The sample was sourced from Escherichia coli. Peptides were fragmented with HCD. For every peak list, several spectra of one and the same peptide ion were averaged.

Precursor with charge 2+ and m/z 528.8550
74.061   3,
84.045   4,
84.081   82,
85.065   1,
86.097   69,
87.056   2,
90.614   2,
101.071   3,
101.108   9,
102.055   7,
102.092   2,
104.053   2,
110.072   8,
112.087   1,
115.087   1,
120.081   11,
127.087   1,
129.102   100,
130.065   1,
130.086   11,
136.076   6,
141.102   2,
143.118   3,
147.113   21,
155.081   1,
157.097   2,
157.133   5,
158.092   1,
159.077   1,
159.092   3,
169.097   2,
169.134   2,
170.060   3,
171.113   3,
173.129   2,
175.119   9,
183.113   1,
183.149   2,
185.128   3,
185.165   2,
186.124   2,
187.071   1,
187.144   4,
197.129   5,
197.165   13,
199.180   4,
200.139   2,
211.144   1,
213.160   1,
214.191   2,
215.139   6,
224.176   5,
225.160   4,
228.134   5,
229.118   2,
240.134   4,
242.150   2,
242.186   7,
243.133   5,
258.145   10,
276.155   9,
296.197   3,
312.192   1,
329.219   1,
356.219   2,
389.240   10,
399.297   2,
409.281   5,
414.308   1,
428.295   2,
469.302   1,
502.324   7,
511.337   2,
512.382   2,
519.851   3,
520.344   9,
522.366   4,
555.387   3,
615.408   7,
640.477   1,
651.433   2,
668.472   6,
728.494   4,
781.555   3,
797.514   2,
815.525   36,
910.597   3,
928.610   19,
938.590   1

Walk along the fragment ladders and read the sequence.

The precursor at m/z 528.8550, charge 2+, has a neutral mass of 1055.695 Da.

y series, read from the C-terminus, beginning at water plus a proton (19.018):
y1 147.113: +128.095 = K
y2 276.155: +129.042 = E
y3 389.240: +113.085 = L/I
y4 502.324: +113.084 = L/I
y5 615.408: +113.084 = L/I
y6 728.494: +113.086 = L/I
y7 815.525: +87.031 = S
y8 928.610: +113.085 = L/I
Subtracting the last y ion from MH+: 128.09 = K

b ladder (N-terminus first), start = proton (1.007):
b2 242.186: +241.179 = tentatively K + L/I, order unknown
b3 329.219: +87.033 = S
b5 555.387: +226.168 = possibly L/I + L/I
b6 668.472: +113.085 = L/I
b7 781.555: +113.083 = L/I
b8 910.597: +129.042 = E
What is left from the last b ion to MH+ less water: 128.10 = K

The peptide in the match is KLSILLLEK, at 1055.695 Da by calculation. Note that the steps do not separate L from I.

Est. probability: 0.99
Explained peaks: E-H2O immonium = 84.045, K-NH3 immonium = 84.081, L/I immonium = 86.097, a1 = 101.108, E immonium = 102.055, y1-H2O = 129.102, y1-NH3 = 130.086, y1 = 147.113, a2 = 214.191, int. LE-CO = 215.139, b2-H2O = 224.176, b2-NH3 = 225.160, b2 = 242.186, int. LE = 243.133, y2-H2O = 258.145, y2 = 276.155, b3-NH3 = 312.192, b3 = 329.219, int. LLE = 356.219, y3 = 389.240, int. LLLE = 469.302, y4 = 502.324, p-H2O++ = 519.851, p-NH3++ = 520.344, b5 = 555.387, y5 = 615.408, a6 = 640.477, b6 = 668.472, y6 = 728.494, b7 = 781.555, y7-H2O = 797.514, y7 = 815.525, b8 = 910.597, y8 = 928.610